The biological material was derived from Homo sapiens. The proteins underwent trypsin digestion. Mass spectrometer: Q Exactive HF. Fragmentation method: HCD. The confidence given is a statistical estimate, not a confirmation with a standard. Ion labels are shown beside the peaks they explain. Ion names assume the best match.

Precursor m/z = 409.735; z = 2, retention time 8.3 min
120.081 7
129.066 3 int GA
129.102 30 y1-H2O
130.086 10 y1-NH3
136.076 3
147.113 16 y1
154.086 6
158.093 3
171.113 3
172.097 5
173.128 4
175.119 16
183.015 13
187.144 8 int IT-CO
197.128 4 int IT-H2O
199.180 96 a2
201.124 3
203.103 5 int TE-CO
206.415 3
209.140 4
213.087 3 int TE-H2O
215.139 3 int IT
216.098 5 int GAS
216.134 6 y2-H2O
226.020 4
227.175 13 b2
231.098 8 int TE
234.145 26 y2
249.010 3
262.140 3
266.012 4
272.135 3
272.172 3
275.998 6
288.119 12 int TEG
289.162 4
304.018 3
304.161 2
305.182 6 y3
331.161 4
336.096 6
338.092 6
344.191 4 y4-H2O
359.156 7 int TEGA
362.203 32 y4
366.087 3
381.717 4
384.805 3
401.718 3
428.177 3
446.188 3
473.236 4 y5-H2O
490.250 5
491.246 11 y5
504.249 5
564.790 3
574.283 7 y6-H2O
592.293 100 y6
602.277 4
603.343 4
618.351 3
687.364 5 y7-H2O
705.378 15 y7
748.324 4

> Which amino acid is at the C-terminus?
The residue is lysine (K).

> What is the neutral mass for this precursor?
With 1.00728 as the proton mass, (m/z − 1.00728) × 2 = 817.455 Da.

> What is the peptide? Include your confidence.
* LITEGASK 99%